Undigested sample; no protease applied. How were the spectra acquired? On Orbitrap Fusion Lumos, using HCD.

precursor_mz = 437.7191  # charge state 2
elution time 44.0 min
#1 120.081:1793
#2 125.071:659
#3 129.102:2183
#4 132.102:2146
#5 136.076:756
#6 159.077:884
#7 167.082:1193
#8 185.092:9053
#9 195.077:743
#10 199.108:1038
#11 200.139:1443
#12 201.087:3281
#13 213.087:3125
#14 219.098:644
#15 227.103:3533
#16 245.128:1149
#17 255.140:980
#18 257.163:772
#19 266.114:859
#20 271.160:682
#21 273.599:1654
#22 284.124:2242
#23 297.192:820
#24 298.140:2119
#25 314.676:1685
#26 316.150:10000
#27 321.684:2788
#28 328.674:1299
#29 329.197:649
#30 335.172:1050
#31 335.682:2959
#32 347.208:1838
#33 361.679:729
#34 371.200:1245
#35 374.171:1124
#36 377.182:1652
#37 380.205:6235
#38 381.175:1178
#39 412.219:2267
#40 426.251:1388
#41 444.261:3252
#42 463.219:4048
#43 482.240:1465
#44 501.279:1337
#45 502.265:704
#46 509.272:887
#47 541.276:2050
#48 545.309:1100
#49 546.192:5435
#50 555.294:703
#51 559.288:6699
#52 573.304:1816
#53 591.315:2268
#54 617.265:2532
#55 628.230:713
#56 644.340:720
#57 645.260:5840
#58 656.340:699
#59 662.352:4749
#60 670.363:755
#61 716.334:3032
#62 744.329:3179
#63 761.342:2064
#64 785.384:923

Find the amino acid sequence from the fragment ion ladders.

The precursor sits at m/z 437.7191 with charge 2+, so the neutral mass is 873.424 Da.

Starting from water plus a proton (19.018), the y series reads from the C-terminus:
y2 219.098: +200.080 = a gap (could be A + E, or C + P, in either order)
y3 316.150: +97.052 = P
y4 463.219: +147.069 = F
y5 591.315: +128.096 = K
y6 662.352: +71.037 = A
Whole peptide (MH+) minus the last y ion: 212.08 = a gap (could be D + P, in either order)

b series | from N-terminus | start H+ (1.007):
b2 213.087: +212.080 = a gap (could be D + P, in either order)
b3 284.124: +71.037 = A
b4 412.219: +128.095 = K
b5 559.288: +147.069 = F
b6 656.340: +97.052 = P
b7 785.384: +129.044 = E
Taking water and the last b ion from MH+ leaves 71.04 = A

The steps fix <gap 212.080>AKFPEA, where a mass stands for residues that they leave open.

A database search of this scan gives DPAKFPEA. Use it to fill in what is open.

The gap of 212.080 is DP, calculated 212.080.
Its calculated mass is 873.423 Da, and the precursor gives 873.424.

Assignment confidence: near certain
Assignments: 316.15 [y3] | 185.09 [a2] | 559.29 [b5] | 380.21 [y7++] | 662.35 [y6] | 463.22 [y4] | 227.10 [int. PE] | 201.09 [y2-H2O] | 444.26 [int. PAKF] | 213.09 [b2] | 591.32 [y5] | 412.22 [b4] | 284.12 [b3] | 298.14 [y3-H2O] | 541.28 [b5-H2O] | 347.21 [int. AKF] | 573.30 [y5-H2O] | 120.08 [imm. F] | 200.14 [int. AK] | 328.67 [b6++] | 371.20 [y7-H2O++] | 245.13 [int. FP] | 374.17 [int. FPE] | 199.11 [int. PE-CO] | 785.38 [b7] | 266.11 [b3-H2O] | 297.19 [int. PAK] | 195.08 [b2-H2O] | 644.34 [y6-H2O] | 502.27 [int. KFPE] | 656.34 [b6] | 219.10 [y2]